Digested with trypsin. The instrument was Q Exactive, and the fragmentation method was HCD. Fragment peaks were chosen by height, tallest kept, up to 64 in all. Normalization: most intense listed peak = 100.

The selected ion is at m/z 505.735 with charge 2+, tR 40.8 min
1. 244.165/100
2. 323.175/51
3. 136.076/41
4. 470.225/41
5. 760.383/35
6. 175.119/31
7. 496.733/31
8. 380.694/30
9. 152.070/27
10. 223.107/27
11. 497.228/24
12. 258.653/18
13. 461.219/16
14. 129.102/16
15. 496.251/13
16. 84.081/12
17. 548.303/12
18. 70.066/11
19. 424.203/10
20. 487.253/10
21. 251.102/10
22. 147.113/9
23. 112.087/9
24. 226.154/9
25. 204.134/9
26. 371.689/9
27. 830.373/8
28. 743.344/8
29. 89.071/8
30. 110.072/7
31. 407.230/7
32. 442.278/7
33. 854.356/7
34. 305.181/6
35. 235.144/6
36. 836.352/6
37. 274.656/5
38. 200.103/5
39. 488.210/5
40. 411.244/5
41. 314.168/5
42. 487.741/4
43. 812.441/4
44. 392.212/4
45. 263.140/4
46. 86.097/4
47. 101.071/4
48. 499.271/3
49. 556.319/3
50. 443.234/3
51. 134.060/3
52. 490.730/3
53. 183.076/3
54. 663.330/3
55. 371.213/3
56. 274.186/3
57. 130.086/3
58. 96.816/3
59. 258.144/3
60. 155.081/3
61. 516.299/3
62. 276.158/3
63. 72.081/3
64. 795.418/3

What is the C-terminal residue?
The residue is arginine (R).

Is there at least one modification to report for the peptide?
No, nothing to report.

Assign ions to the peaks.
175.119 y1 +R, 516.299 y4 +QGR, 258.653 y4²⁺, 323.175 y5²⁺ +E, 424.203 y7²⁺ +SD, 251.102 b2 +YS, 836.352 b7, 371.213 y3-NH3, 499.271 y4-NH3, 314.168 y5-H2O²⁺, 743.344 y6-NH3, 830.373 y7-NH3, 223.107 a2, 496.733 parent-H2O²⁺, 101.071 Q immonium, 112.087 R-NH3 immonium, 136.076 Y immonium

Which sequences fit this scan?
YSDEQGRR, very high

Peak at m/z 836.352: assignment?
Identity of m/z 836.352: b7 - the first 7 residues (YSDEQGR), charge 1+.

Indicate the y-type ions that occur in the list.
y1, y4, y5 and y7.